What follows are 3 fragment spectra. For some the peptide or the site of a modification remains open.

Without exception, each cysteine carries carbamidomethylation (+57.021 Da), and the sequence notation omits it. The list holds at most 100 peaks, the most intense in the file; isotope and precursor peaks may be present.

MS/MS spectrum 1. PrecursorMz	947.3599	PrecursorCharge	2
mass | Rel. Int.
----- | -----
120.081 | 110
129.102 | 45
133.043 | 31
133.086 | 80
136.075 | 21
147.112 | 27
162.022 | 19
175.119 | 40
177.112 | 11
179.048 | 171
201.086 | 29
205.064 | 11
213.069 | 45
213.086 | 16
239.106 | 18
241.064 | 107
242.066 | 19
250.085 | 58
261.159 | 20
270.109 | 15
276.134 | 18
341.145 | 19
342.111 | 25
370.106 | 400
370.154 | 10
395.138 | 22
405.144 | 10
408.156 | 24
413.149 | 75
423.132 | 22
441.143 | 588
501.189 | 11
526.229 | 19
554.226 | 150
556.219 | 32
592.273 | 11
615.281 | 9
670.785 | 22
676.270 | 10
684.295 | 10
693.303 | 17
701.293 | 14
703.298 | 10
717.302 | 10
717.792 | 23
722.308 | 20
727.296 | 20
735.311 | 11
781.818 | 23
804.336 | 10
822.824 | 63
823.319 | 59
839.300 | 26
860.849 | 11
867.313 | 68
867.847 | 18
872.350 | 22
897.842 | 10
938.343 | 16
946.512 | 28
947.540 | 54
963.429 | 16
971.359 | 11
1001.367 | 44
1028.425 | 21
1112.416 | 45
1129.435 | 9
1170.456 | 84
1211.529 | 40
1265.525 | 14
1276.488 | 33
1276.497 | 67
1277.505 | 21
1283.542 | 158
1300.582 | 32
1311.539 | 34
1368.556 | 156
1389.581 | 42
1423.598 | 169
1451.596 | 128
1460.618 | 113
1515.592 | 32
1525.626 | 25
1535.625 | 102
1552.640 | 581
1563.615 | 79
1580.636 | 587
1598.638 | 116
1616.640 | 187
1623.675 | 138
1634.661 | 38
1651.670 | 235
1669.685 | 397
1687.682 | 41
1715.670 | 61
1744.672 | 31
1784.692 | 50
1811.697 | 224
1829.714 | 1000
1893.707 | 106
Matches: none found

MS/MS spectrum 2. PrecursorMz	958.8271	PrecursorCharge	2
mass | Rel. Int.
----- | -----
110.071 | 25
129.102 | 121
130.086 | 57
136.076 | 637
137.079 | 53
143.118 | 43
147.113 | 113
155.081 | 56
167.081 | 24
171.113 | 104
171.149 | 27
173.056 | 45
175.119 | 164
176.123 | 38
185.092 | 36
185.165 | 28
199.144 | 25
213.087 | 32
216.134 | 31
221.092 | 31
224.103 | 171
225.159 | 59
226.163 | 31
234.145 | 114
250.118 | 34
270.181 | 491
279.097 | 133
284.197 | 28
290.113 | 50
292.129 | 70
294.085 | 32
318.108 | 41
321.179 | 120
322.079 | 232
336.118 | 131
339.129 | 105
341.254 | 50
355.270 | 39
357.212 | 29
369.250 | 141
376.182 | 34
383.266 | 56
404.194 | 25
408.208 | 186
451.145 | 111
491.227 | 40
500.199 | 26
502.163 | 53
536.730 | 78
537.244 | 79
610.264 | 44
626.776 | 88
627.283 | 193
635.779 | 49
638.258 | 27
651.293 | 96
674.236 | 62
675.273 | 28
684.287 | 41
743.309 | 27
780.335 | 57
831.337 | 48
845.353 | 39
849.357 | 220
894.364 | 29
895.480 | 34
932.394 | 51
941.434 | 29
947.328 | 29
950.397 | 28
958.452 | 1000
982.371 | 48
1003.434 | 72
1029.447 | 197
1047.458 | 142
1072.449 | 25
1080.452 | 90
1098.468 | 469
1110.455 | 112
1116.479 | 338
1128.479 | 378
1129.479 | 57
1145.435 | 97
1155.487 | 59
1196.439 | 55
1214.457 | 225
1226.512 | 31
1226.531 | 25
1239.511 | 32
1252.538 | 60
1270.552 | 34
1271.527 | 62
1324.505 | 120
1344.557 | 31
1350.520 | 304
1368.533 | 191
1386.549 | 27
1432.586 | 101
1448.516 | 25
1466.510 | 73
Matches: unknown

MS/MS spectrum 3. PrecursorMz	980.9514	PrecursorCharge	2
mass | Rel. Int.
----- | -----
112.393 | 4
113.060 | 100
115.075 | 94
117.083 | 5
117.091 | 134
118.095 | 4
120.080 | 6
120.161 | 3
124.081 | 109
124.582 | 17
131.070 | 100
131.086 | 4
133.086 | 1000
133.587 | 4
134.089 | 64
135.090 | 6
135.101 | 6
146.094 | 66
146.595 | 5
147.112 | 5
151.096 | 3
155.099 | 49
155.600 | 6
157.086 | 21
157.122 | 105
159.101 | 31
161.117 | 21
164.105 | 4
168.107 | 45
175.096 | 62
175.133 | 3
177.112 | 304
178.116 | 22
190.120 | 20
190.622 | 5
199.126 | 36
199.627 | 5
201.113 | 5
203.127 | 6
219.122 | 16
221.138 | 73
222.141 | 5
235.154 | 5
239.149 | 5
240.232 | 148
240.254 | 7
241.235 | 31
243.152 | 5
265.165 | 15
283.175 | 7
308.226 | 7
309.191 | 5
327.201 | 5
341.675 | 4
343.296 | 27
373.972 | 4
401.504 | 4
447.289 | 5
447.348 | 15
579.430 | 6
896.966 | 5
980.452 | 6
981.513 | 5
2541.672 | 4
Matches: no confident match

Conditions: Species listed for the study: Spodoptera frugiperda and Trichoplusia ni. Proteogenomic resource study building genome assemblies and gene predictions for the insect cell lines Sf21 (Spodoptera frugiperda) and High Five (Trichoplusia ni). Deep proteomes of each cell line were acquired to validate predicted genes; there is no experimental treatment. The sample was digested using trypsin. These are deconvoluted peaks, so an ion of higher charge, the precursor included, can appear at its 1+ m/z.